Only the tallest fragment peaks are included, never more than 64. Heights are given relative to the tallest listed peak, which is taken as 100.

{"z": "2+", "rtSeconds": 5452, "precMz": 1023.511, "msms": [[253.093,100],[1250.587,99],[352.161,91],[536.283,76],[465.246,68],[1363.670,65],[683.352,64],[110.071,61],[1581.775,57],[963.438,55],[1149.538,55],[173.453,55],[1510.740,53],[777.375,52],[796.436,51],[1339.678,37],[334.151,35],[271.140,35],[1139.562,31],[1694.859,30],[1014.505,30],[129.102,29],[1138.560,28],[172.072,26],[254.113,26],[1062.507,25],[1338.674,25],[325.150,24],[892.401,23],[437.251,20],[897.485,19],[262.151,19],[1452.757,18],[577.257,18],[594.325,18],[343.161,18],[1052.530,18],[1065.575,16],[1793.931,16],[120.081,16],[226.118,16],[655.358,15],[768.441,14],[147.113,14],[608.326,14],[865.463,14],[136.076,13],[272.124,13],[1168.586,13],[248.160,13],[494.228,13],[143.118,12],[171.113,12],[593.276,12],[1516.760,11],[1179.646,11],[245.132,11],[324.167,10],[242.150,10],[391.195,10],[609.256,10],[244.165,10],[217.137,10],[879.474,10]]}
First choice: HDVIAFLTSVADSLGEESR
Confidence: secure, 99%
Monoisotopic mass: 2045.0065 Da
Intensity explained: 72%
From protein: Adenylosuccinate lyase (purB1, A0AA86DWY9)
Measured neutral mass: 2045.007 Da
Peak labels: imm H (110.071), imm F (120.081), VA-CO internal (143.118), VA internal (171.113), b2 (253.093), y2 (262.151), a3 (324.167), b3-H2O (334.151), b3 (352.161), y3 (391.195), a4 (437.251), b4 (465.246), b5 (536.283), y5 (577.257), a6 (655.358), b6 (683.352), a7 (768.441), y7 (777.375), b7 (796.436), b8-H2O (879.474), y8 (892.401), b8 (897.485), y9 (963.438), precursor-H2O(2+) (1014.505), y10 (1062.507), b10-H2O (1065.575), y11 (1149.538), y12 (1250.587), b13-H2O (1338.674), b13-H2O 13C (1339.678), y13 (1363.670), y14 (1510.740), y15 (1581.775), y16 (1694.859), y17 (1793.931)

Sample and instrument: Species in the dataset: Sulfurospirillum multivorans and Sulfurospirillum cavolei NBRC 109482. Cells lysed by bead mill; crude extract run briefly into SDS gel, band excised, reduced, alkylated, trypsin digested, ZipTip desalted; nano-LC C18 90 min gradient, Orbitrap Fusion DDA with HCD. The sample: material: cells; extract: crude extract, short SDS gel cleanup. The digesting enzyme was trypsin. Spectra were acquired by HCD fragmentation; the instrument was Orbitrap Fusion.